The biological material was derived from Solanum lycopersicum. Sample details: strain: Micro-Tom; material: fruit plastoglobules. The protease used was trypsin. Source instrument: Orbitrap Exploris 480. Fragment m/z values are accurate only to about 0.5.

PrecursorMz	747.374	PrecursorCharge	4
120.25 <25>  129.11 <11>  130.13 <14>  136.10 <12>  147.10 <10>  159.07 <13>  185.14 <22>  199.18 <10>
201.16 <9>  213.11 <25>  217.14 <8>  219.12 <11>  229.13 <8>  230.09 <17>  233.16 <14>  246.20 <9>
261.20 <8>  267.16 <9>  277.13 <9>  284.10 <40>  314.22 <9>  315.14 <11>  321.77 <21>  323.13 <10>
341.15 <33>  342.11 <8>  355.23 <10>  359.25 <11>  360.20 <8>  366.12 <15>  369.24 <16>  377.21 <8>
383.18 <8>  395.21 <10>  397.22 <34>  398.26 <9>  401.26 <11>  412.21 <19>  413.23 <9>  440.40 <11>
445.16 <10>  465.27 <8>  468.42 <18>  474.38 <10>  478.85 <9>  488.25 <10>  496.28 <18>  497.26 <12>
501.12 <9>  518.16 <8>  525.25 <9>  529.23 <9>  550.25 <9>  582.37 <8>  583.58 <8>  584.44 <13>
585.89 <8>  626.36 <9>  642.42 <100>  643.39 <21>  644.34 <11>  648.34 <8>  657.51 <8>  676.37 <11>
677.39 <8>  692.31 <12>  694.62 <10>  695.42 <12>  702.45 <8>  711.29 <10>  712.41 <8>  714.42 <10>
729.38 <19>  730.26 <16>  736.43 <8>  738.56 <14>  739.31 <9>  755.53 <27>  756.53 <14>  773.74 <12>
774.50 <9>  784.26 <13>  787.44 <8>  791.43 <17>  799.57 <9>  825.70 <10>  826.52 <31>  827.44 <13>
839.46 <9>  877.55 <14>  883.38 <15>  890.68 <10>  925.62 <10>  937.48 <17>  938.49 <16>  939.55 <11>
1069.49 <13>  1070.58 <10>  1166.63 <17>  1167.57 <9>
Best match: FAM(+15.99)EMSAVVYKDWVFPDQALPADLVK (75%); alternatively FAMEM(+15.99)SAVVYKDWVFPDQALPADLVK (20%)
The fragments leave the site open.
Source protein: Linoleate 9S-lipoxygenase A (LOX1.1, P38415)
Position in protein: 584-609
Measured neutral mass: 2985.467 Da
Peak annotations (best match): y1-H2O at 129.11, y1-NH3 at 130.13, immonium Y at 136.10, y1 at 147.10, immonium W at 159.07, b2-H2O at 201.16, b2 at 219.12, y2-NH3 at 229.13, y2 at 246.20, y3-H2O at 341.15, y3 at 359.25, b3 at 366.12, y4 at 474.38, y6 at 642.42, y6 iso1 at 643.39, y7 at 755.53, y7 iso1 at 756.53, b7 at 784.26, y8 at 826.52, y8 iso1 at 827.44, b8 at 883.38, y11 at 1166.63, y11 iso1 at 1167.57